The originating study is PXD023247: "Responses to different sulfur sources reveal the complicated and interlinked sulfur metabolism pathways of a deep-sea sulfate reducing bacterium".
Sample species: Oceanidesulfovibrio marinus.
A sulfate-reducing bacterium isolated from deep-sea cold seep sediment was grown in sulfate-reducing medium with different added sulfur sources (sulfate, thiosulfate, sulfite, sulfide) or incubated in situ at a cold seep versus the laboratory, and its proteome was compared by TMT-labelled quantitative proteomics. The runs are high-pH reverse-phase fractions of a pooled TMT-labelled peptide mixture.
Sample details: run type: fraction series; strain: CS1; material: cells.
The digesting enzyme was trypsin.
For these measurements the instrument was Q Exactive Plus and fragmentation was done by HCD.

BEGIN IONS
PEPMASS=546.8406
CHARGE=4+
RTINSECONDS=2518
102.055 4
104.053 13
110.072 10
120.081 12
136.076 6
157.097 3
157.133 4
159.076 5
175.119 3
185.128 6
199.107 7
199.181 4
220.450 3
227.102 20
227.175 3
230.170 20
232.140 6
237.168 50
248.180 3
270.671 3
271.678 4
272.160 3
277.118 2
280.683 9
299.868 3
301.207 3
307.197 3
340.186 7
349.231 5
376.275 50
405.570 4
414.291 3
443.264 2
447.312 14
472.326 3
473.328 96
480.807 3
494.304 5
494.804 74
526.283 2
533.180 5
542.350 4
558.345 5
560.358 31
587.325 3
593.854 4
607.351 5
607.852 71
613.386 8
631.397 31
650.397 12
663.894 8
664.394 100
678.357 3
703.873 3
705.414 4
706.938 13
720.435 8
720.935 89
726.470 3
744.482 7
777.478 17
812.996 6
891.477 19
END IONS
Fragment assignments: 376.275 -> y(1), 473.328 -> y(2), 237.168 -> y(2)++, 560.358 -> y(3), 280.683 -> y(3)++, 631.397 -> y(4), 744.482 -> y(5), 301.207 -> b(1), 414.291 -> b(2), 494.804 -> b(5)++, 607.852 -> b(7)++, 664.394 -> b(8)++, 720.935 -> b(9)++, 777.478 -> b(10)++, 812.996 -> b(11)++, 542.350 -> y(3)-H2O, 271.678 -> y(3)-H2O++, 613.386 -> y(4)-H2O, 307.197 -> y(4)-H2O++, 726.470 -> y(5)-H2O, 157.133 -> internal IA-CO, 159.076 -> internal AS, 185.128 -> internal IA, 199.107 -> internal PE-CO, 199.181 -> internal LI-CO, 227.102 -> internal PE, 227.175 -> internal LI, 272.160 -> internal IAS, 340.186 -> internal PEL, 102.055 -> E immonium, 230.170 -> cleaved tag
Match: [TMT6plex]-ALGC[Carbamidomethyl]K[TMT6plex]PELIIASPK[TMT6plex]
Estimated confidence: 99%
Could also be: n/a
Chemical formula: C91[13C]12H177N20[15N]3O25S
Calculated mass: 2183.3320 Da
Error: +0.6 ppm
Intensity explained: 79%
Cleavages seen: 10 of 13
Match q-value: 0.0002
Protein: Histidine phosphatase family protein (DQK91_11975, A0A6P1ZIA5)
Taxon: Oceanidesulfovibrio marinus
Observed mass: 2183.333 Da
Order taken from the database: G3-K5, P6-E7